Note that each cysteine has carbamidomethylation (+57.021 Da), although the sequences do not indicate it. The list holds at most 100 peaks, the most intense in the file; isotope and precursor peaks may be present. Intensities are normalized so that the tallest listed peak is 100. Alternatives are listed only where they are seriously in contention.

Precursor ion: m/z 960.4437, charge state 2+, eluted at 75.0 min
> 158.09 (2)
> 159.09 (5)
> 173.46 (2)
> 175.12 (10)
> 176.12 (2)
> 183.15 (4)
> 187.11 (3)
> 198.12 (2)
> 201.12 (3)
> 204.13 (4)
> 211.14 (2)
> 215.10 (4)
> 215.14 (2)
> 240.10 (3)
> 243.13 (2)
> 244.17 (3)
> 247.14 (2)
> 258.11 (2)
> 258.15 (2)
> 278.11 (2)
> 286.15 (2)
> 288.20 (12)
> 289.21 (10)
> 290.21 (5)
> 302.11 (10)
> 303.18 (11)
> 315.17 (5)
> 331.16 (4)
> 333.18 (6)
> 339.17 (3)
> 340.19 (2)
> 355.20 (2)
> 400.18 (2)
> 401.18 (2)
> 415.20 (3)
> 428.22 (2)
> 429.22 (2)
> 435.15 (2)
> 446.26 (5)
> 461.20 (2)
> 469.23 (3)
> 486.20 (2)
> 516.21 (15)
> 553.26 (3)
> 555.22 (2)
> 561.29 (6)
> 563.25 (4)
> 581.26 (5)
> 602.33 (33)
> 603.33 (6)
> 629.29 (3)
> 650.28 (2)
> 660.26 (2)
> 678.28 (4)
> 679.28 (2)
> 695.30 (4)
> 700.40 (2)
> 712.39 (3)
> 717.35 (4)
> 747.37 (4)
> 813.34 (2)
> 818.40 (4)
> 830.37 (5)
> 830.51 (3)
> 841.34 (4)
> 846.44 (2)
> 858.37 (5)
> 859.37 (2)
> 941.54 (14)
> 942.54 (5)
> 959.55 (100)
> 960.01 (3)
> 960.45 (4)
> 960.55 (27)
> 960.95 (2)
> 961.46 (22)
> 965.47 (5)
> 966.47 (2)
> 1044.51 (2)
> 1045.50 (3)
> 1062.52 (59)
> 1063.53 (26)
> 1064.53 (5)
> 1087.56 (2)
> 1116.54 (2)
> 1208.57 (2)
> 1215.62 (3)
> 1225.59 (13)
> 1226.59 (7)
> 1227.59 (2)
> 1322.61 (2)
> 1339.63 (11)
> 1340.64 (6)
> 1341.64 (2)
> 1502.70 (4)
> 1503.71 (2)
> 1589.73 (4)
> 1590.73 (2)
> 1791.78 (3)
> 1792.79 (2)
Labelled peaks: 175.12 y1, 303.18 y2, 602.33 y5, 717.35 y6, 818.40 y7, 965.47 y8, 1062.52 y9, 1225.59 y10, 1339.63 y11, 1502.70 y12, 1589.73 y13, 1791.78 y15, 331.16 b3, 581.26 b5, 695.30 b6, 858.37 b7, 158.09 y1-NH3, 286.15 y2-NH3, 415.20 y3-NH3, 1044.51 y9-H2O, 1045.50 y9-NH3, 1208.57 y10-NH3, 1322.61 y11-NH3, 198.12 b2-H2O, 400.18 b4-H2O, 563.25 b5-H2O, 678.28 b6-NH3, 841.34 b7-NH3, 553.26 a5, 830.37 a7, 960.45 precursor++, 215.14 int. LE-CO, 240.10 int. EQ-H2O, 243.13 int. LE, 258.11 int. EQ, 278.11 int. YN, 461.20 int. PFTD, 176.12 y1 isotope, 603.33 y5 isotope, 679.28 b6-NH3 isotope, 859.37 b7 isotope, 960.95 precursor++ isotope, 966.47 y8 isotope, 1063.53 y9 isotope, 1064.53 y9 2nd isotope, 1226.59 y10 isotope, 1227.59 y10 2nd isotope, 1340.64 y11 isotope, 1341.64 y11 2nd isotope, 1503.71 y12 isotope, 1590.73 y13 isotope, 1792.79 y15 isotope
Peptide: KSDSYNYPFTDGLEQR (99%)
Elemental formula: C84H122N22O30; Share of listed intensity explained: 48%; Bond coverage: 12 of 15; Protein's organism: Fusobacterium nucleatum; Measured neutral mass: 1918.873 Da; Stretches of unproven order: S2-D3, G12-E14

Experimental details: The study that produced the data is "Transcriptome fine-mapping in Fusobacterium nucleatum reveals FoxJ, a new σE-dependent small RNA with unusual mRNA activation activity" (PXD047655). The sample was taken from Fusobacterium nucleatum subsp. nucleatum ATCC 23726. Recorded for this sample: strain: ATCC 23726; material: cells; genome: NZ_CP028109.1. Proteins were digested with trypsin. The peptide ions were fragmented by HCD; the mass spectrometer was Orbitrap Fusion.